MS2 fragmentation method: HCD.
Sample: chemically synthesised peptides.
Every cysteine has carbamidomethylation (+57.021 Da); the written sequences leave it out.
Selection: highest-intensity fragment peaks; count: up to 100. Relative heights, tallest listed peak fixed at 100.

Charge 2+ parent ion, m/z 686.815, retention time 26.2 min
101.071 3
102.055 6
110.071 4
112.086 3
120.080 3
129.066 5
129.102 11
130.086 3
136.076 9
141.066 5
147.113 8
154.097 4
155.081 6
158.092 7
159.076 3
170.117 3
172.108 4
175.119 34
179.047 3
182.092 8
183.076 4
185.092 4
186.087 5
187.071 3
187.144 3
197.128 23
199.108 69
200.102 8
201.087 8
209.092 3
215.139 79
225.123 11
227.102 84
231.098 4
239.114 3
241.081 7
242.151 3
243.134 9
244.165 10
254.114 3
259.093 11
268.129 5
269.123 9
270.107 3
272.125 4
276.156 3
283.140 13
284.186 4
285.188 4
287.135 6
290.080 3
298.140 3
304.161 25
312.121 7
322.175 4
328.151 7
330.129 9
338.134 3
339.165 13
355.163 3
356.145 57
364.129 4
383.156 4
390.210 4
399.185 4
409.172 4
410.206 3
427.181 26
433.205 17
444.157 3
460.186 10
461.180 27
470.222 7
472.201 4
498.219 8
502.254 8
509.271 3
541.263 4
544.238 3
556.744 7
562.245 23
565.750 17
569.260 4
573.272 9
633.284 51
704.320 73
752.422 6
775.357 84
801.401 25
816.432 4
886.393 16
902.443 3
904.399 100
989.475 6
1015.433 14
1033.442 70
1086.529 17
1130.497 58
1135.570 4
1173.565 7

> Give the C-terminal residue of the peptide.
R, arginine.

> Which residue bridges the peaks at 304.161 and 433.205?
The spacing comes out at 129.044. That corresponds to glutamate (E), residue mass 129.043.

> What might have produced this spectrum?
ELPEEAAAEEER
How sure: 99%
Not ruled out: -

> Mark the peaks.
904.399: y8; 227.102: internal-PE; 775.357: y7; 215.139: a2; 704.320: y6; 1033.442: y9; 199.108: internal-PE-CO; 1130.497: y10; 356.145: internal-PEE; 633.284: y5; 175.119: y1; 427.181: internal-PEEA; 304.161: y2; 562.245: y4; 433.205: y3; 565.750: y10++; 886.393: y8-H2O; 1015.433: y9-H2O; 225.123: b2-H2O; 259.093: internal-EE; 243.134: b2; 330.129: internal-EEA; 201.087: internal-EA; 498.219: internal-PEEAA; 158.092: y1-NH3; 241.081: internal-EE-H2O; 556.744: y10-H2O++; 312.121: internal-EEA-H2O; 102.055: a1; 287.135: y2-NH3; 183.076: internal-EA-H2O; 569.260: internal-PEEAAA; 272.125: internal-EAA; 231.098: internal-EE-CO; 322.175: b3-H2O; 112.086: imm. R-NH3; 254.114: internal-EAA-H2O; 544.238: y4-H2O; 209.092: internal-PE-H2O; 338.134: internal-PEE-H2O

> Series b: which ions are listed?
b2.